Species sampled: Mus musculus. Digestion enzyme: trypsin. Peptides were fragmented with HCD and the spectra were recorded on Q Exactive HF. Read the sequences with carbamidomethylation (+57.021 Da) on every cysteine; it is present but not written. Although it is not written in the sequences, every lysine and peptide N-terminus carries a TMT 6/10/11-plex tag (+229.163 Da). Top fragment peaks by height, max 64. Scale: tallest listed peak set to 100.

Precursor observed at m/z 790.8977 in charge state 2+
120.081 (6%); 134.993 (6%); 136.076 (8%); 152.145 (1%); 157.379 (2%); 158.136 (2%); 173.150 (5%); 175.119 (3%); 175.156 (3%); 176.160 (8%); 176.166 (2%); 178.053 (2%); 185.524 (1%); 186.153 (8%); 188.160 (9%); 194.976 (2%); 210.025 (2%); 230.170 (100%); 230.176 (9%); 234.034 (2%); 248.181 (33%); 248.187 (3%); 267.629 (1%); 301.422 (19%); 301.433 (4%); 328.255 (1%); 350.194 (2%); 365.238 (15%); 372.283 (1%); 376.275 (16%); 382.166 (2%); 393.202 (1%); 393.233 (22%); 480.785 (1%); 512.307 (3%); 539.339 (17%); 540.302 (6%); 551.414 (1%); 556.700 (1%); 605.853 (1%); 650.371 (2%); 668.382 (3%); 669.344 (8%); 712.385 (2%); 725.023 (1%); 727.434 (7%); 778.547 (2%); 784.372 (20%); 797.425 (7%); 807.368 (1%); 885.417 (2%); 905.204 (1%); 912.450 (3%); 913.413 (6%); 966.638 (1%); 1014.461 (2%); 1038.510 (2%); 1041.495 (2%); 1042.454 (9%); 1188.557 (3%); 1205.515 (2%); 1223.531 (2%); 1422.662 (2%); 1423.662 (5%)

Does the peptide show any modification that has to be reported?
Modified: yes (deamidation on Q3).

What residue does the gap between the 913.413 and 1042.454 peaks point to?
Measured gap 129.041 versus residue mass 129.043: a match to glutamate (E).

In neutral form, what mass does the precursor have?
From (m/z − 1.00728) × 2 we get 1579.781 Da.

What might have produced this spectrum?
YFQ[Deamidated]DEEYK (0.99)

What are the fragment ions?
376.275 (y1), 539.339 (y2), 668.382 (y3), 797.425 (y4), 912.450 (y5), 1041.495 (y6), 1188.557 (y7), 393.233 (b1), 540.302 (b2), 669.344 (b3), 784.372 (b4), 913.413 (b5), 1042.454 (b6), 1205.515 (b7), 650.371 (y3-H2O), 365.238 (a1), 512.307 (a2), 885.417 (a5), 1014.461 (a6), 120.081 (immonium F), 136.076 (immonium Y), 230.170 (cleaved tag)